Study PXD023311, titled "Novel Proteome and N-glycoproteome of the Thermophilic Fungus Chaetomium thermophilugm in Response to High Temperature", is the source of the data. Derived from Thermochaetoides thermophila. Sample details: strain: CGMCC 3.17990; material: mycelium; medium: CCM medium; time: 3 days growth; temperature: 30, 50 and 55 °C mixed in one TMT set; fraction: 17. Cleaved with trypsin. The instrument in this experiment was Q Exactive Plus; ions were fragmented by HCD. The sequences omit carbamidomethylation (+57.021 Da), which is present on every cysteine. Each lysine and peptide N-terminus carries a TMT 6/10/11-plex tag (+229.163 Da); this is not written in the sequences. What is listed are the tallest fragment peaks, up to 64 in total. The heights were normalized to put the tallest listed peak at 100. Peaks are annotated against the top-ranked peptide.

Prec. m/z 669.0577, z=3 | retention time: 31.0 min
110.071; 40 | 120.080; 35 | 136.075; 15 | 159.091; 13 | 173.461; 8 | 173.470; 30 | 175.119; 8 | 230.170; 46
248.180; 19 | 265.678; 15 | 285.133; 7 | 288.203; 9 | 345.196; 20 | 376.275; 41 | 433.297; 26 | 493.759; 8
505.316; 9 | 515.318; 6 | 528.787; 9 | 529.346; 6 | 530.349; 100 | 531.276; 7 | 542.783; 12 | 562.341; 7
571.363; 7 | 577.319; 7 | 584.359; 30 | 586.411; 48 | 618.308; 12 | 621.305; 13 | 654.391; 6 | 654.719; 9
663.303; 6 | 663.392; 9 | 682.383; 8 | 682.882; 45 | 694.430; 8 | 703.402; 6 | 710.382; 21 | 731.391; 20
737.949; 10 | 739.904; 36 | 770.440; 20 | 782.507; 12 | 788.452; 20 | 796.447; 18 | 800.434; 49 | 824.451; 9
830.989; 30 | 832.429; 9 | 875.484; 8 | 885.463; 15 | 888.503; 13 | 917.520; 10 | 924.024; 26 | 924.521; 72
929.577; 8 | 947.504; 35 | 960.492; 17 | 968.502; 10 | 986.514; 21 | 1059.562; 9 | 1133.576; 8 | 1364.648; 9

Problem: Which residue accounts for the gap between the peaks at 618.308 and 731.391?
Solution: gap=113.083; residue=leucine or isoleucine (L/I); residue mass=113.084

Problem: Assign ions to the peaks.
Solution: {"376.275": "y_1 +K", "586.411": "y_3 +PL", "694.430": "y_10²⁺", "737.949": "y_11²⁺ +S", "830.989": "y_12²⁺ +W", "345.196": "b_1 +D", "531.276": "b_2 +W", "618.308": "b_3 +S", "731.391": "b_4 +L", "960.492": "b_6 +TQ", "1059.562": "b_7 +V", "710.382": "b_10²⁺ +FGR", "782.507": "y_5-NH3", "929.577": "y_6-NH3", "120.080": "F immonium", "159.091": "W immonium", "230.170": "cleaved tag"}

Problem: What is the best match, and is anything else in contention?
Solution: DWSLTQVFGRPLK
Assignment confidence: 99%

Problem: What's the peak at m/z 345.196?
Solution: That's b_1 at m/z 345.196, in other words the first residue (D), charge 1+.

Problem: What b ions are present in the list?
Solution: b1, b2, b3, b4, b6, b7 and b10.

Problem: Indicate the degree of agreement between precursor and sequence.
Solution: Expected m/z 669.0594; deviation -2.5 ppm.